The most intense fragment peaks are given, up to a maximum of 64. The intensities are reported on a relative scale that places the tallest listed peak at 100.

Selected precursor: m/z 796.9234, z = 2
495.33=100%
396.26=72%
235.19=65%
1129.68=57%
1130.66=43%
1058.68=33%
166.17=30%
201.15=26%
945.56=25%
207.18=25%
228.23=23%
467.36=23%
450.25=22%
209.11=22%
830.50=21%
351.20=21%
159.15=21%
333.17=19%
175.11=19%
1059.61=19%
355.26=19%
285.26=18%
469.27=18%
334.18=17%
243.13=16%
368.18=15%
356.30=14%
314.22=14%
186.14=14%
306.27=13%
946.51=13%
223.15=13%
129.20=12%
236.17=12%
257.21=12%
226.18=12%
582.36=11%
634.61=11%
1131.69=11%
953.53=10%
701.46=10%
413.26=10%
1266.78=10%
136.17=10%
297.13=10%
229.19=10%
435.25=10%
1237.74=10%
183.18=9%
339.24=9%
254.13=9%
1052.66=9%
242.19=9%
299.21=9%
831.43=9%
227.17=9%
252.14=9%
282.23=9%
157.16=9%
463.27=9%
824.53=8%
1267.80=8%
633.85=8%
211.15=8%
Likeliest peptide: INQGQVEELINHAK
Assignment confidence: 0.99
Elemental formula: C68H113N21O23
Share of listed intensity explained: 21%
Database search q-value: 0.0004
Source protein: NADH dehydrogenase [ubiquinone] 1 alpha subcomplex subunit 5 (LOC413014, A0A7M7R6E2)
Protein's organism: Apis mellifera
Annotation:
mz,ion
355.26,y3
469.27,y4
582.36,y5
824.53,y7
953.53,y8
1052.66,y9
1237.74,y11
228.23,b2
413.26,b4
129.20,y1-H2O
201.15,y2-NH3
211.15,b2-NH3
339.24,b3-NH3
396.26,b4-NH3

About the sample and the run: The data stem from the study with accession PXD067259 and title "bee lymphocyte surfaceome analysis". Species of origin: Apis mellifera. Experimental condition: material: hemocytes; extract: cell-surface tryptic shaving peptides. Digestion protease: trypsin. The spectra come from Orbitrap Exploris 240, and fragmentation was by HCD. Low-resolution MS/MS; allow 0.5 m/z on fragment masses.